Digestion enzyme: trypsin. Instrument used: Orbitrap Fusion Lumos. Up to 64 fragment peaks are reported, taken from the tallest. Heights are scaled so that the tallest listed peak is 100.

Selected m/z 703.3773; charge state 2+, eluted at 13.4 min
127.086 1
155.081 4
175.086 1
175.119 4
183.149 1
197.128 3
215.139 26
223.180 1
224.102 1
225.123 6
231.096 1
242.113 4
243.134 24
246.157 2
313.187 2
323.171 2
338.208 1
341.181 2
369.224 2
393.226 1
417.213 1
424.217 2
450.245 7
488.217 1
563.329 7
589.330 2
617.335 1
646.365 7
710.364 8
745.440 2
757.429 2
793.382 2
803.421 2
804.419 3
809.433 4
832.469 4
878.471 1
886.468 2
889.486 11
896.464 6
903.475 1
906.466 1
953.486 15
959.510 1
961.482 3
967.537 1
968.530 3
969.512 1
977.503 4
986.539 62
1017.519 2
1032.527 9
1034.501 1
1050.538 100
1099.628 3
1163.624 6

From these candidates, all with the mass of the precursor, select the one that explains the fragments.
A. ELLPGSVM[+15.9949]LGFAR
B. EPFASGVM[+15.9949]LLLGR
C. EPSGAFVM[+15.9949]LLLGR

Answer: A (ELLPGSVM[+15.9949]LGFAR).

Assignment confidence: 0.99
Annotation: PG-CO internal 127.09; PG internal 155.08; y1 175.12; a2 215.14; PGS-H2O internal 224.10; b2-H2O 225.12; PGS internal 242.11; b2 243.13; y2 246.16; b3-H2O 338.21; PGSV internal 341.18; y3 393.23; VM[+15.9949]LG internal 417.21; y4 450.25; PGSVM[+15.9949] internal 488.22; y5 563.33; y6-CH4SO 646.37; y6 710.36; y7 809.43; y8-CH4SO 832.47; y9-CH4SO 889.49; y8 896.46; y9 953.49; y10-CH4SO 986.54; y10-H2O 1032.53; y10 1050.54; y11-CH4SO 1099.63; y11 1163.62